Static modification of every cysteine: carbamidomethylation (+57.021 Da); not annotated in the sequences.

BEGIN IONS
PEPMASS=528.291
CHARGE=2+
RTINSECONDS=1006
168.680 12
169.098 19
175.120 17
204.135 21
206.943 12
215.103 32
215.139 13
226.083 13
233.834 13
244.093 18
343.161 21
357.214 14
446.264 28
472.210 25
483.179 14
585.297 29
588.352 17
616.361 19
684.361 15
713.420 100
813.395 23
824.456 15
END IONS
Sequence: VDQPAVLEGK - 0.99
Molecular formula: C46H78N12O16
Share of listed intensity explained: 58%
Bonds covered: 5 of 9
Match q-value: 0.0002
Observed mass: 1054.567 Da
Residues the ladder does not order: V1-D2, A5-V6, L7-E8, G9-K10
Fragment assignments:
169.10 PA internal
204.14 y2
215.10 b2
244.09 DQ internal
343.16 b3
357.21 y7++
446.26 y4
616.36 y6
713.42 y7
824.46 y8-NH3

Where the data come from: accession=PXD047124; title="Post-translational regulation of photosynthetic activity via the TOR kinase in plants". The analysed material came from Nicotiana benthamiana. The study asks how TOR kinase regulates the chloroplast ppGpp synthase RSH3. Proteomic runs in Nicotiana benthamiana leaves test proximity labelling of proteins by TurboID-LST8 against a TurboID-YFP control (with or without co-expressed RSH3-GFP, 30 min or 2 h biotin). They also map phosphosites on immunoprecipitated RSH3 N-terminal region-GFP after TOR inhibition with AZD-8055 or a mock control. Conditions of this sample: material: leaf; treatment: biotin labelling; extract: streptavidin enrichment of biotinylated proteins. Digestion enzyme: trypsin. Tandem mass spectra were obtained on Q Exactive by means of HCD fragmentation.